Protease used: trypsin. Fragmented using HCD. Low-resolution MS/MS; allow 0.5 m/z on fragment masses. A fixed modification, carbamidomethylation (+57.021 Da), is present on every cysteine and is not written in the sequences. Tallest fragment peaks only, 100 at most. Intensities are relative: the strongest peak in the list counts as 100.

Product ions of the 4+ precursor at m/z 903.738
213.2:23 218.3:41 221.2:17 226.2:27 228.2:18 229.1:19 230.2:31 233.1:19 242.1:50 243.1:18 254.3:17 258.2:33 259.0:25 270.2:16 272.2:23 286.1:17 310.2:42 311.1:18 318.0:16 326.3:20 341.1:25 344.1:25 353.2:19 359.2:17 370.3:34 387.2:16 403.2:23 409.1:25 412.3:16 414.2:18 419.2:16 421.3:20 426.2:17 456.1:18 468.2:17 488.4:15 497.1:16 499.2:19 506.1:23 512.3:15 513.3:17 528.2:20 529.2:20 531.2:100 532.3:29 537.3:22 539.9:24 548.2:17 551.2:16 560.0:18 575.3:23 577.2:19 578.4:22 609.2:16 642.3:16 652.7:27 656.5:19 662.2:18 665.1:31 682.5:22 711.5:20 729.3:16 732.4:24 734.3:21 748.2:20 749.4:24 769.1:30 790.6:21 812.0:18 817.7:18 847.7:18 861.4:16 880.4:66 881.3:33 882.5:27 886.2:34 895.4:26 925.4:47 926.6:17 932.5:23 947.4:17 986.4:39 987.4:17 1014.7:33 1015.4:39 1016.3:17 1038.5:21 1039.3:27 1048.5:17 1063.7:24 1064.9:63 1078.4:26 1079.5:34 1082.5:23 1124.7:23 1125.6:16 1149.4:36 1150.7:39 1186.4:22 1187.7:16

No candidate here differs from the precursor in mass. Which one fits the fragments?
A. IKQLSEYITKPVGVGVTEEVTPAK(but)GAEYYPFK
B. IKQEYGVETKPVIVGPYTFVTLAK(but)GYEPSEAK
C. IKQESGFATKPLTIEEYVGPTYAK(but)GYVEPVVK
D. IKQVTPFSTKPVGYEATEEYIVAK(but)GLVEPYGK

IKQEYGVETKPVIVGPYTFVTLAK(but)GYEPSEAK, labeled B. Matched b and y ions stand at 11 for A, 27 for B, 18 for C and 9 for D.

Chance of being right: 90%
Interpreted peaks:
mz,ion
218.3,y2
242.1,b2
353.2,b3-NH3
370.3,b3
499.2,b4
531.2,y5
532.3,y5 13C
662.2,b5
880.4,y8
881.3,y8 13C
947.4,b8
986.4,y17++
1014.7,y18++
1048.5,b9
1078.4,y9
1149.4,y10